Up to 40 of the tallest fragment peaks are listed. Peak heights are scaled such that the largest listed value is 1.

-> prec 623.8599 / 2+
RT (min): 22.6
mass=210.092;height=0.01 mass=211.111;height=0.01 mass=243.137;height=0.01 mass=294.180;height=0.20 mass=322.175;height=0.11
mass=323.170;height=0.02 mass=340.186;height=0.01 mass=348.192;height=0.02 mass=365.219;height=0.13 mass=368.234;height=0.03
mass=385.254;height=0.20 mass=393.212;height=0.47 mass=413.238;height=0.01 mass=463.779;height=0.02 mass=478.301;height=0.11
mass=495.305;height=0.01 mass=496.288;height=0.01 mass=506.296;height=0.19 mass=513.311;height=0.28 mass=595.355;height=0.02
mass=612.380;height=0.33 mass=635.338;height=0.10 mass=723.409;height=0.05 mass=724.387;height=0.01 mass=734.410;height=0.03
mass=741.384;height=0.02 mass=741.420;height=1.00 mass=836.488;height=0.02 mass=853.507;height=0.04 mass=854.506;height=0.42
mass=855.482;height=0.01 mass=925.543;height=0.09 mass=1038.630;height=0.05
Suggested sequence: [Gln->pyro-Glu]-QPLAIEVQPLR
Confidence in the match: confident
Runners-up: none found
Modified residues: cyclisation to pyroglutamate on the N-terminus
Formula: C57H95N15O16
Monoisotopic mass: 1245.7081 Da
Error: -2.3 ppm
Share of listed intensity explained: 95%
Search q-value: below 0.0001
Protein: Multifunctional fusion protein (msrB, B2UQK3)
Protein positions: 169-179
Neutral mass: 1245.705 Da
Stretches of unproven order: Q1-P2, P9-R11
Assignments:
mass=210.092;height=0.01[unassigned] mass=211.111;height=0.01[unassigned] mass=243.137;height=0.01[unassigned] mass=294.180;height=0.20[a3] mass=322.175;height=0.11[b3]
mass=323.170;height=0.02[unassigned] mass=340.186;height=0.01[unassigned] mass=348.192;height=0.02[unassigned] mass=365.219;height=0.13[a4] mass=368.234;height=0.03[unassigned]
mass=385.254;height=0.20[y3] mass=393.212;height=0.47[b4] mass=413.238;height=0.01[int AIEV] mass=463.779;height=0.02[unassigned] mass=478.301;height=0.11[a5]
mass=495.305;height=0.01[y4-H2O] mass=496.288;height=0.01[y4-NH3] mass=506.296;height=0.19[b5] mass=513.311;height=0.28[y4] mass=595.355;height=0.02[y5-NH3]
mass=612.380;height=0.33[y5] mass=635.338;height=0.10[b6] mass=723.409;height=0.05[y6-H2O] mass=724.387;height=0.01[unassigned] mass=734.410;height=0.03[b7]
mass=741.384;height=0.02[unassigned] mass=741.420;height=1.00[y6] mass=836.488;height=0.02[y7-H2O] mass=853.507;height=0.04[unassigned] mass=854.506;height=0.42[y7]
mass=855.482;height=0.01[unassigned] mass=925.543;height=0.09[y8] mass=1038.630;height=0.05[y9]

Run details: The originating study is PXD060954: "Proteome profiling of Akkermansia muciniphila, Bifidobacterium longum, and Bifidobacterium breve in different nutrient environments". Derived from Akkermansia muciniphila ATCC BAA-835. Sample details: strain: ATCC BAA-835; treatment: monoculture; medium: BHI base medium; material: cell pellet; time: 24 h. The protease used was trypsin. The mass spectrometer was timsTOF Pro.